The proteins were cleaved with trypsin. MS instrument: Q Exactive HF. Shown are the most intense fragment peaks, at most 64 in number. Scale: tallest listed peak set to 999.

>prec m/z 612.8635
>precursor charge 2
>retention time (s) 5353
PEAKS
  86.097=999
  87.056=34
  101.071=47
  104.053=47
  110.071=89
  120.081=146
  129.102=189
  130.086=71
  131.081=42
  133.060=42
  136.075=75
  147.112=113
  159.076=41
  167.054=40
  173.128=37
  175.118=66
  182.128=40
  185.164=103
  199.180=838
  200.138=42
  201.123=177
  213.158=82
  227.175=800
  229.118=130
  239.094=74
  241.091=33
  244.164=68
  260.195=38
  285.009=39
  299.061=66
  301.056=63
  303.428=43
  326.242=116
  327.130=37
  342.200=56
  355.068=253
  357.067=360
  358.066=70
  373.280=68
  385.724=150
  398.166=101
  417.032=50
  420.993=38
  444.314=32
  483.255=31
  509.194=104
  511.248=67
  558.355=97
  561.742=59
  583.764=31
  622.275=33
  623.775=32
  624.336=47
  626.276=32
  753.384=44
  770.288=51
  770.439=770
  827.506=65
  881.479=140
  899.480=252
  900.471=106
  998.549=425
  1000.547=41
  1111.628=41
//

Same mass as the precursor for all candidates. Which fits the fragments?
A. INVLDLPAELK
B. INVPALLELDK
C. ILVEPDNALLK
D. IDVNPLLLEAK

ILVEPDNALLK, choice C.

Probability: 99%
Peak annotations: 147.112 [y1] | 260.195 [y2] | 373.280 [y3] | 444.314 [y4] | 558.355 [y5] | 770.439 [y7] | 385.724 [y7++] | 899.480 [y8] | 998.549 [y9] | 1111.628 [y10] | 227.175 [b2] | 326.242 [b3] | 129.102 [y1-H2O] | 130.086 [y1-NH3] | 881.479 [y8-H2O] | 199.180 [a2] | 185.164 [LV-CO internal] | 201.123 [VE-CO internal] | 213.158 [LV internal] | 229.118 [VE internal] | 327.130 [PDN internal] | 342.200 [LVE internal] | 398.166 [PDNA internal] | 511.248 [PDNAL internal] | 624.336 [PDNALL internal] | 86.097 [Imm-L/I] | 87.056 [Imm-N]